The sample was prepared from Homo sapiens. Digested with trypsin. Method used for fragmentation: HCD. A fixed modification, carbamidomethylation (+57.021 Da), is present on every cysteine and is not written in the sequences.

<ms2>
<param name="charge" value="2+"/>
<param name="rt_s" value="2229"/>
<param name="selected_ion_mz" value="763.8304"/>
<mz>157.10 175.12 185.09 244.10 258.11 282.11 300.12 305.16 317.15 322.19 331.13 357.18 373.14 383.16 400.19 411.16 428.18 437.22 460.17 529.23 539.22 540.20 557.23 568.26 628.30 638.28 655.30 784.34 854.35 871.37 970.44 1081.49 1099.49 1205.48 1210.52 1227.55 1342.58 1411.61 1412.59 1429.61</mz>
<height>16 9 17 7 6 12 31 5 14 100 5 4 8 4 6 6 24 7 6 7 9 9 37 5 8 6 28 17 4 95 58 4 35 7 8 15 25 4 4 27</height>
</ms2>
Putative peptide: PSDQEVSESMDFR
ID confidence: 0.99
Modifications: none | Mass error: +7.0 ppm | Intensity explained: 94% | Cleavages seen: 12 of 12 | Organism: Homo sapiens | Measured neutral mass: 1525.646 Da
Annotated peaks:
157.10,a(2)
175.12,y(1)
185.09,b(2)
244.10,int(DQ)
258.11,int(QE)
282.11,b(3)-H2O
300.12,b(3)
305.16,y(2)-NH3
322.19,y(2)
331.13,int(SDQ)
357.18,int(QEV)
373.14,int(DQE)
400.19,a(4)
411.16,b(4)-NH3
428.18,b(4)
437.22,y(3)
460.17,int(SDQE)
529.23,a(5)
539.22,b(5)-H2O
540.20,b(5)-NH3
557.23,b(5)
568.26,y(4)
638.28,b(6)-H2O
655.30,y(5)
784.34,y(6)
871.37,y(7)
970.44,y(8)
1099.49,y(9)
1205.48,b(11)
1210.52,y(10)-NH3
1227.55,y(10)
1342.58,y(11)
1412.59,y(12)-NH3
1429.61,y(12)